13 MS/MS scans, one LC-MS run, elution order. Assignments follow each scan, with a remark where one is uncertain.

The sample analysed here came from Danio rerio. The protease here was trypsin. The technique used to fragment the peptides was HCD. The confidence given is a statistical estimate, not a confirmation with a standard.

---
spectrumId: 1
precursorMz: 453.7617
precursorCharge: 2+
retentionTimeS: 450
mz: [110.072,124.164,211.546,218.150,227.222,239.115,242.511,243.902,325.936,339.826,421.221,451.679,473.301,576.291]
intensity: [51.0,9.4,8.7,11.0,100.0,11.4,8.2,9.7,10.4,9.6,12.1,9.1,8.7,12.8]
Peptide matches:
1. HTVTHIAK	0.65
Assignments:
imm(H)	110.072
b5	576.291
b4-H2O	421.221
b2	239.115
y2	218.150

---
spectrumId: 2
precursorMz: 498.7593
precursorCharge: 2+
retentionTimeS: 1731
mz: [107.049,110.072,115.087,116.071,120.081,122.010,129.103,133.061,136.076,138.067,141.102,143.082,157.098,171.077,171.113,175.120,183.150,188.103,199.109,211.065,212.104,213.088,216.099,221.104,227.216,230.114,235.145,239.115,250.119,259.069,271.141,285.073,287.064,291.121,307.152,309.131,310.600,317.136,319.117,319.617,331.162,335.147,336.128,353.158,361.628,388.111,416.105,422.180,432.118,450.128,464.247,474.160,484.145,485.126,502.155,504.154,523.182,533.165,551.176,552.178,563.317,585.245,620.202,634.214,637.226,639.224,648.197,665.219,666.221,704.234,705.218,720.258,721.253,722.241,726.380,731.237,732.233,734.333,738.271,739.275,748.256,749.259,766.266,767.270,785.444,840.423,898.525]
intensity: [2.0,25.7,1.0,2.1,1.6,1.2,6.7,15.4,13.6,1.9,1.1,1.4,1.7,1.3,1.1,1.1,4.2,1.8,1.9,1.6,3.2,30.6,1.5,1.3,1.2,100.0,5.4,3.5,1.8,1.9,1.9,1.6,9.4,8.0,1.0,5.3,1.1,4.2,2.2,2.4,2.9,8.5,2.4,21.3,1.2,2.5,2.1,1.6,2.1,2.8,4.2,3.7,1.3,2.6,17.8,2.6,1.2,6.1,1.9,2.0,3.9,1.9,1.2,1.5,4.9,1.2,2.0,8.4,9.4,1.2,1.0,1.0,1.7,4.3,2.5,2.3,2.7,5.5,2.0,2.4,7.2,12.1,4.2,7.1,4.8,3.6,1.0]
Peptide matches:
1. GVNYVSTTR	0.65
Assignments:
imm(Y)	136.076
a2	129.103
y4	464.247
y5	563.317
y7	840.423
y6	726.380
b3	271.141
b2	157.098
y1	175.120

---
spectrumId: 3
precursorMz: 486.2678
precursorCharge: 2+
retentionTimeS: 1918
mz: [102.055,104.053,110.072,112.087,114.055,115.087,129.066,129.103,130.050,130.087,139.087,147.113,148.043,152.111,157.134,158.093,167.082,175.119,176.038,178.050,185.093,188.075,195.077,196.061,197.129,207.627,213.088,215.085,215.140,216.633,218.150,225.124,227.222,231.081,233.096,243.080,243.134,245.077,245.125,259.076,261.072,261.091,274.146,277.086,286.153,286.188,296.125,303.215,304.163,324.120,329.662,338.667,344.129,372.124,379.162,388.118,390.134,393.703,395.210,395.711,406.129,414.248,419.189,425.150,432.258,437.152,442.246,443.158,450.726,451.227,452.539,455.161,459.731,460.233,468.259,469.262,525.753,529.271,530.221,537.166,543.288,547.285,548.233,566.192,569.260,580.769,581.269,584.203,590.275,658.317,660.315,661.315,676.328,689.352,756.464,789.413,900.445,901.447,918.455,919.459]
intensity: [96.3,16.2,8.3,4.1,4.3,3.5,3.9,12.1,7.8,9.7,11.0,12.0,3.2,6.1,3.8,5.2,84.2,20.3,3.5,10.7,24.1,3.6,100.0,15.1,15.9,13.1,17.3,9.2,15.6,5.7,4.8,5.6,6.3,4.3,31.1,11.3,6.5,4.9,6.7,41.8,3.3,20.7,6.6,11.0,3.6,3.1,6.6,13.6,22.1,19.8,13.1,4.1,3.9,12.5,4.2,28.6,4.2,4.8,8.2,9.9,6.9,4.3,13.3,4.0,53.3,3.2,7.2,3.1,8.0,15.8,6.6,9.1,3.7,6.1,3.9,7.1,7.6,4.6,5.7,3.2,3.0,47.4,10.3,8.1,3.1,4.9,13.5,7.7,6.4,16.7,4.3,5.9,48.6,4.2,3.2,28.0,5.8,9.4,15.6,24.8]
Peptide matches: none found
Several fragments fit a peptide of similar m/z: EM(ox)EMELEDERK, charge 3, m/z 485.54; its peaks: y1 147.113, b2 277.086, y2 303.215, b3 406.129, y3 432.258, b4 537.166, y4 547.285, y5 676.328, y6 789.413, y7 918.455

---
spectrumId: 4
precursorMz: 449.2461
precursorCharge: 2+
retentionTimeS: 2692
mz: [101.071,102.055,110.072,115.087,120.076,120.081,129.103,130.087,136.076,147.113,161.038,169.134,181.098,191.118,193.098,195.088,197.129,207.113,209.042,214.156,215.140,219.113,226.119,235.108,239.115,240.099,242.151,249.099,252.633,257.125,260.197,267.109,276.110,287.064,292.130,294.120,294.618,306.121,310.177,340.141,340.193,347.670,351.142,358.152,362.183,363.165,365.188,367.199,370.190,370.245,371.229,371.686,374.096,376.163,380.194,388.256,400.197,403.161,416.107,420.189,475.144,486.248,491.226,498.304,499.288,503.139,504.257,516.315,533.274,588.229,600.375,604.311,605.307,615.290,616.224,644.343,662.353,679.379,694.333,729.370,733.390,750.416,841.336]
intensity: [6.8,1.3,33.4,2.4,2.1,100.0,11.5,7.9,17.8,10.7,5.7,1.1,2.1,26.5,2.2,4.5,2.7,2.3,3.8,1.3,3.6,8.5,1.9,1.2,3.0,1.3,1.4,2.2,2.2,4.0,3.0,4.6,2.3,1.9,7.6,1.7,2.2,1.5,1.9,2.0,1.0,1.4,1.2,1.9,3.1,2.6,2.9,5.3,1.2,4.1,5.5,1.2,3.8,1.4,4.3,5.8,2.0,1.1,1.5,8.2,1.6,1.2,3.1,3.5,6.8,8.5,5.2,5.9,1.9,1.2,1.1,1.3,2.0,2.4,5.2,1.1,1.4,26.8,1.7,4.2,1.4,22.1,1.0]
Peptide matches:
1. FAYQQLK	0.98
Chemical formula: C43H64N10O11; Bond coverage: 6 of 6; Order taken from the database: none
Assignments:
imm(F)	120.081
y5	679.379
a2	191.118
y6	750.416
imm(Y)	136.076
y1-H2O	129.103
y1	147.113
b2	219.113
YQQ internal	420.189
y1-NH3	130.087
YQ internal	292.130
y4-NH3	499.288
imm(Q)	101.071
y4	516.315
y3	388.256
y3-NH3	371.229
y6-NH3^2	367.199
y3-H2O	370.245
QQ internal	257.125
y4-H2O	498.304
AYQQ internal	491.226
y2	260.197
AYQ internal	363.165
AY-CO internal	207.113
YQQL internal	533.274
y5-NH3	662.353
QL internal	242.151
y6-NH3	733.390
QL-CO internal	214.156
AY internal	235.108
y5^2	340.193

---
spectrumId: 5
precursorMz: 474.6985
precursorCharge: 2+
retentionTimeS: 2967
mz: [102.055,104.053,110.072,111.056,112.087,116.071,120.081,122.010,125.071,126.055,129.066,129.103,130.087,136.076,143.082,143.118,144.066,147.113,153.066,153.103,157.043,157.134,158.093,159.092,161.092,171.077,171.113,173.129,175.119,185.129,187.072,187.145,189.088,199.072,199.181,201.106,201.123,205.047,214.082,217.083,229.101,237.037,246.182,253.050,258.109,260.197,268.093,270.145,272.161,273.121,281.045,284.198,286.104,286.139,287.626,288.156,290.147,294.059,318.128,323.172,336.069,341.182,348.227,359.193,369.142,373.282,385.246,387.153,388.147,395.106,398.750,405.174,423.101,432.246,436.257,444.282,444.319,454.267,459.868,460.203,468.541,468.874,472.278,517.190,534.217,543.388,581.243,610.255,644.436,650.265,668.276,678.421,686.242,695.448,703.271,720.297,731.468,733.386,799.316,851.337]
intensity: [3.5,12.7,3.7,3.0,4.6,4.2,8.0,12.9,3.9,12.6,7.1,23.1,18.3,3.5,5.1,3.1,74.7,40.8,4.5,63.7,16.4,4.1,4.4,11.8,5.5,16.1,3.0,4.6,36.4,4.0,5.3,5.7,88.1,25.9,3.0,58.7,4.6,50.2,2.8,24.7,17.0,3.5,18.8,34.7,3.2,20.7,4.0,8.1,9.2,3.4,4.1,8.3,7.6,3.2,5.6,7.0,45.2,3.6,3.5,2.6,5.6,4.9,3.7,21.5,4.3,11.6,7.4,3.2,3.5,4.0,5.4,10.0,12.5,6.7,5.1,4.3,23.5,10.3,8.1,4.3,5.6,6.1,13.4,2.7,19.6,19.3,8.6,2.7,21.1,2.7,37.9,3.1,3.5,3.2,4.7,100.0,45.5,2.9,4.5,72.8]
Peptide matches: unknown
Several fragments fit a peptide of similar m/z: DTSTVALIK, charge 2, m/z 474.28; its peaks: y1 147.113, b2 217.083, y2 260.197, y3 373.282, y4 444.319, y5 543.388, y6 644.436, y7 731.468

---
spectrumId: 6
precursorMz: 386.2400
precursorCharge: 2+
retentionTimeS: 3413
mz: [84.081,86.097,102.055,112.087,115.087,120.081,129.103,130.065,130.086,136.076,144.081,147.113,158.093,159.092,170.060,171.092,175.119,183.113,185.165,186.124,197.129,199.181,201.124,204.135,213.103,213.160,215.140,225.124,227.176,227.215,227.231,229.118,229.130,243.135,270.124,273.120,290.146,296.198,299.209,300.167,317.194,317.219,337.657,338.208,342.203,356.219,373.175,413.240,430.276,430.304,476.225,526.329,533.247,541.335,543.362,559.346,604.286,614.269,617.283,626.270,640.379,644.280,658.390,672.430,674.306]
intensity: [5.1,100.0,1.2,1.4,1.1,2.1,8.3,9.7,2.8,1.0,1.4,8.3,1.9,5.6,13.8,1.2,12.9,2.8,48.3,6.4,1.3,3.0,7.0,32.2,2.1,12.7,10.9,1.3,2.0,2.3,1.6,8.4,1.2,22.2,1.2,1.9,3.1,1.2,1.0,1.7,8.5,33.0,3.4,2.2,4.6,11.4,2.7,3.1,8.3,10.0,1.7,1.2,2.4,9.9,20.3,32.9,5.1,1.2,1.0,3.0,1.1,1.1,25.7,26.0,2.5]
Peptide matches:
1. IDLLAAR	0.45
2. LDLIAAR	0.45
Assignments under the best match:
imm(L/I)	86.097
y6	658.390
y5	543.362
y1	175.119
y3	317.194
b2	229.118
y4	430.276
a2	201.124
b3	342.203
DLLA internal	413.240
y1-NH3	158.093
y3-NH3	300.167
imm(R-NH3)	112.087
y2-NH3	229.130
b5	526.329
y6-H2O	640.379

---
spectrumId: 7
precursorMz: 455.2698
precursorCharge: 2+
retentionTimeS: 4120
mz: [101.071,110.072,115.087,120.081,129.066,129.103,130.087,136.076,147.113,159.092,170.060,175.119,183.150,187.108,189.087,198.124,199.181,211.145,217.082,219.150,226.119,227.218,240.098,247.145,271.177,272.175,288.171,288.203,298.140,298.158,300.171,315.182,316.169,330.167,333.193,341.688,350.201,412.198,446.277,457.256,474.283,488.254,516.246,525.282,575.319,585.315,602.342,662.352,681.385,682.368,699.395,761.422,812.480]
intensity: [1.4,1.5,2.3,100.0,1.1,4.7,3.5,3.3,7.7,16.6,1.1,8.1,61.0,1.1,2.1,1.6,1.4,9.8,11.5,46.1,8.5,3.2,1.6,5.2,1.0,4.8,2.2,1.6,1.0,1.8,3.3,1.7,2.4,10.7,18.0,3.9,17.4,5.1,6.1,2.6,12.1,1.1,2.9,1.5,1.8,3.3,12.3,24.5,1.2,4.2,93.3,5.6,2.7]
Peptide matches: none found

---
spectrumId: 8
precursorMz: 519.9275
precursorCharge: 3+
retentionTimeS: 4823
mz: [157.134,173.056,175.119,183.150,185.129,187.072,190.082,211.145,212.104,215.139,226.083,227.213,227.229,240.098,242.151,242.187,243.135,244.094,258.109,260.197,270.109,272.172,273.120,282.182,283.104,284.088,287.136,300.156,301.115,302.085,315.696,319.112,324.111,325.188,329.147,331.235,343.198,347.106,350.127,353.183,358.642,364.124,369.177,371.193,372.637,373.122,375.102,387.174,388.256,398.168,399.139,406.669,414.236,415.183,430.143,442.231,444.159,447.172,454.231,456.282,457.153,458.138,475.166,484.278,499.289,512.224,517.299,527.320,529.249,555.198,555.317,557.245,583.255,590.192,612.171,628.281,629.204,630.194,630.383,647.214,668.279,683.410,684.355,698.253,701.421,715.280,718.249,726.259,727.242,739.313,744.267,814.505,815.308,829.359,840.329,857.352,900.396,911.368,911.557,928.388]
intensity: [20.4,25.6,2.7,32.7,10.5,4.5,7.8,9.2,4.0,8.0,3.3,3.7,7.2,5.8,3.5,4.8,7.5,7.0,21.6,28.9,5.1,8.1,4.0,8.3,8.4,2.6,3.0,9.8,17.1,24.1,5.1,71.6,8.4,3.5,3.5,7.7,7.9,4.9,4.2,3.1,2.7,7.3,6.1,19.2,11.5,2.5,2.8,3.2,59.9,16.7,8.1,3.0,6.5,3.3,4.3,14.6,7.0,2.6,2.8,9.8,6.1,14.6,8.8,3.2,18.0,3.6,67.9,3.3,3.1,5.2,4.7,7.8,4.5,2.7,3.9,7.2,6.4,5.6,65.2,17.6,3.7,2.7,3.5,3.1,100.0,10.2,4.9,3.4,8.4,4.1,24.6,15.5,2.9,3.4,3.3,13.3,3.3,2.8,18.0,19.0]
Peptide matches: no reliable match

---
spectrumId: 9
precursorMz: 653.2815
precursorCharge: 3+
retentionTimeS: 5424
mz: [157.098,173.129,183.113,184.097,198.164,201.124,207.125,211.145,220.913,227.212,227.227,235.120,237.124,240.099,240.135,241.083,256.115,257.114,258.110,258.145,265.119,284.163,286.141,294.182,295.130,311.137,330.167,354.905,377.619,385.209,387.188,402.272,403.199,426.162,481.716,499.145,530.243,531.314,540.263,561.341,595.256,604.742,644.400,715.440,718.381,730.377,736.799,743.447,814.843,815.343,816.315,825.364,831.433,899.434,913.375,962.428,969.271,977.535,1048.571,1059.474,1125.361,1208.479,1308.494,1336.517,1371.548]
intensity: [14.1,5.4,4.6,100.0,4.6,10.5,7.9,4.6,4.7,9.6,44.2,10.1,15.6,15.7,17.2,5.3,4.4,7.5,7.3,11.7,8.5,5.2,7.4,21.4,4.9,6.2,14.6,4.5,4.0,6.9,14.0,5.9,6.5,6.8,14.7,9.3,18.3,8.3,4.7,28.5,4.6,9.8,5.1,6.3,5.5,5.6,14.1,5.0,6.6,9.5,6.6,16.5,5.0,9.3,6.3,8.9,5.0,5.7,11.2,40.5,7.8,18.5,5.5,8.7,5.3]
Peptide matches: no reliable match

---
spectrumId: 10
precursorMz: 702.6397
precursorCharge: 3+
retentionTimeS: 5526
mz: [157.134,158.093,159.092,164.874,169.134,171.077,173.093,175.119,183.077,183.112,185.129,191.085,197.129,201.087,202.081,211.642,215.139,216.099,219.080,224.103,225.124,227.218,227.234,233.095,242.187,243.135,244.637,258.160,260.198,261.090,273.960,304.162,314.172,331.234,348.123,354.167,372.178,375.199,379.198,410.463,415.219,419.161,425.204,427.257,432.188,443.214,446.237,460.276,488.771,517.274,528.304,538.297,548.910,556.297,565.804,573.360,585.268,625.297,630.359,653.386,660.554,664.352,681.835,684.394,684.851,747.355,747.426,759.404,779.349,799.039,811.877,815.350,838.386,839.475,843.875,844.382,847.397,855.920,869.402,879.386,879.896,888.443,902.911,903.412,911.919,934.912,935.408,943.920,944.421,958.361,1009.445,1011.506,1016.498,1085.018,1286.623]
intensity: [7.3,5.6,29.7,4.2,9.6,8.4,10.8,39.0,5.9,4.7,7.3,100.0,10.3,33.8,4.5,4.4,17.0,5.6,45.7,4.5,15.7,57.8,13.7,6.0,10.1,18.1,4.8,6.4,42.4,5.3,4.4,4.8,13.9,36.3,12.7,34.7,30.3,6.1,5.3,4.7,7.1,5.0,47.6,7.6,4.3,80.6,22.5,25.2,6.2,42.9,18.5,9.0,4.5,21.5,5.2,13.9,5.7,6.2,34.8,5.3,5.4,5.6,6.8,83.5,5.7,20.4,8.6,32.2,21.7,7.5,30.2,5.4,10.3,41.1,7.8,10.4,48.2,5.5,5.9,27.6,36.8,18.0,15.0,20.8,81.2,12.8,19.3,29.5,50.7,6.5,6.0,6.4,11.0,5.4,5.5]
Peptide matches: no reliable match

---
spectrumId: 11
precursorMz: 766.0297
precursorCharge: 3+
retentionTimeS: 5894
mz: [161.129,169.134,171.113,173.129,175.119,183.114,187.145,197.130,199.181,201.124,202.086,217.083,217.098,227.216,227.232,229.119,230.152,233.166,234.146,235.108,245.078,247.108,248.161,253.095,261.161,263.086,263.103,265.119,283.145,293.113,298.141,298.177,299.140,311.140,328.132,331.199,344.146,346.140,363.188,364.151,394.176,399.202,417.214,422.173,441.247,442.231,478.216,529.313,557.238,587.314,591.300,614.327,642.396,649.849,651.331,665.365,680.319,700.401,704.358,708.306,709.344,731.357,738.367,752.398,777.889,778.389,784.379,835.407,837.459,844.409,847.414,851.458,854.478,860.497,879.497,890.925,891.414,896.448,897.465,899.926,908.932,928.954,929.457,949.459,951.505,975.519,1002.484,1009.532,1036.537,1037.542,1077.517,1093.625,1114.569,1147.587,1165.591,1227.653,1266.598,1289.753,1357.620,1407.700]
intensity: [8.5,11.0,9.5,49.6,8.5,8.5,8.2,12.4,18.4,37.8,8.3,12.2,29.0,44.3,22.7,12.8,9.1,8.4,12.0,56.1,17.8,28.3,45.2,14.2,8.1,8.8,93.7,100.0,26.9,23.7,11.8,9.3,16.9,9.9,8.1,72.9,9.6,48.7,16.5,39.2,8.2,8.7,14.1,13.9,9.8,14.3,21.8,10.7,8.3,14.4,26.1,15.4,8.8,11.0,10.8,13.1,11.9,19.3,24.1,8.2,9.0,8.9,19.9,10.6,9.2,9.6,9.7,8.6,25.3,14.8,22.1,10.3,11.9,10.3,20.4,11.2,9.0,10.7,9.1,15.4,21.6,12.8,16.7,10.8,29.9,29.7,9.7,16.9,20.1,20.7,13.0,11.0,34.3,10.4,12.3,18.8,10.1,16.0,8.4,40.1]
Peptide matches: no peptide assigned
Several fragments fit a peptide of similar m/z: EYFYYIDHQGQLFLDDTK, charge 3, m/z 765.69; its peaks: y2 248.161, b2 293.113, y3 363.188, y4 478.216, y5 591.300, y6 738.367, y9 1036.537

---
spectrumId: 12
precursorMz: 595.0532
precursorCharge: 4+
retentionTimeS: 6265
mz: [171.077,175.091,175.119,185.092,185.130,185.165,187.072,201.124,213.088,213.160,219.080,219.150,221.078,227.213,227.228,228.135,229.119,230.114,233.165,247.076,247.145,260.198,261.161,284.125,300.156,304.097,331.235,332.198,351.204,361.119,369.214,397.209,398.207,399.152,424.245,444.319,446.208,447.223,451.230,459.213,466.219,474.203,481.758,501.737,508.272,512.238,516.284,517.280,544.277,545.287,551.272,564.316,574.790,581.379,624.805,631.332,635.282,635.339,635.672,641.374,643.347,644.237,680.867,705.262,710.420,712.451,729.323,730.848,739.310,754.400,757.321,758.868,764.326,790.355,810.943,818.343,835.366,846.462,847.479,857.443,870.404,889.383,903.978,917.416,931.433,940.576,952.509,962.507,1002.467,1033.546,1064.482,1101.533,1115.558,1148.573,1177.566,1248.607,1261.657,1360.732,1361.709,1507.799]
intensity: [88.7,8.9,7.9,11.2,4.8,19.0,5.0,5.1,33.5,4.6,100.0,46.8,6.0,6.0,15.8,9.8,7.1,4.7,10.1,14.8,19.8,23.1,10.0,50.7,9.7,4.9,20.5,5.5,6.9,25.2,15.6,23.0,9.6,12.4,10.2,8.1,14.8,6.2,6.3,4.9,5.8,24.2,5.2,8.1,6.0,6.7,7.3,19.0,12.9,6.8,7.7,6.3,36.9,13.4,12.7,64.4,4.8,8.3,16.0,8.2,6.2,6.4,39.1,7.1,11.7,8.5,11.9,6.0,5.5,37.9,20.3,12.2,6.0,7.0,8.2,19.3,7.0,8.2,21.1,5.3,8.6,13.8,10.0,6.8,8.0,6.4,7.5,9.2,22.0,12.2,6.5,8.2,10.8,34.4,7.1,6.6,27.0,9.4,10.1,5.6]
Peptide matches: unassigned

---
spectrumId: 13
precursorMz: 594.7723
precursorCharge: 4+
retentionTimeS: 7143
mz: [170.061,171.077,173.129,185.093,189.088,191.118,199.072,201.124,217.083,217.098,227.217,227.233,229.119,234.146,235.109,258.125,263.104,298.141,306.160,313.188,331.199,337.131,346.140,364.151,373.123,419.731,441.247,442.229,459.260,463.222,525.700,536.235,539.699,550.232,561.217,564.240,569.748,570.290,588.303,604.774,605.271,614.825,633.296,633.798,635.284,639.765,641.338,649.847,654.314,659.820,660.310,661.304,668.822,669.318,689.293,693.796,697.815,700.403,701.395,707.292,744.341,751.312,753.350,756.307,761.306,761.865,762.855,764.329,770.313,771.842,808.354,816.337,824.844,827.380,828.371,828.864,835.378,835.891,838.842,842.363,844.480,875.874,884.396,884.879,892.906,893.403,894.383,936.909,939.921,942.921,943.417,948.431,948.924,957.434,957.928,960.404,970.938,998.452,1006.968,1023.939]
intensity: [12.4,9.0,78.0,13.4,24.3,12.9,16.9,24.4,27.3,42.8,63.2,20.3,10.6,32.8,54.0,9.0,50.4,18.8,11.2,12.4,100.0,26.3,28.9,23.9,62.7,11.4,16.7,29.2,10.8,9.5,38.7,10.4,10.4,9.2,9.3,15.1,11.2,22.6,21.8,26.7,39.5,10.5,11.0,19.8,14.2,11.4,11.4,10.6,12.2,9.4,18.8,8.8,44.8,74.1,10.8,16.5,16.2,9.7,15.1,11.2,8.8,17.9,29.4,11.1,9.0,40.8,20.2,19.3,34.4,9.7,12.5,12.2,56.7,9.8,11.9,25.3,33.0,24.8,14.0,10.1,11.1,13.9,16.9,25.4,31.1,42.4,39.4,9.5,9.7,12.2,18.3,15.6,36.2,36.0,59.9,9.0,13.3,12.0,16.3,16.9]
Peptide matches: no confident match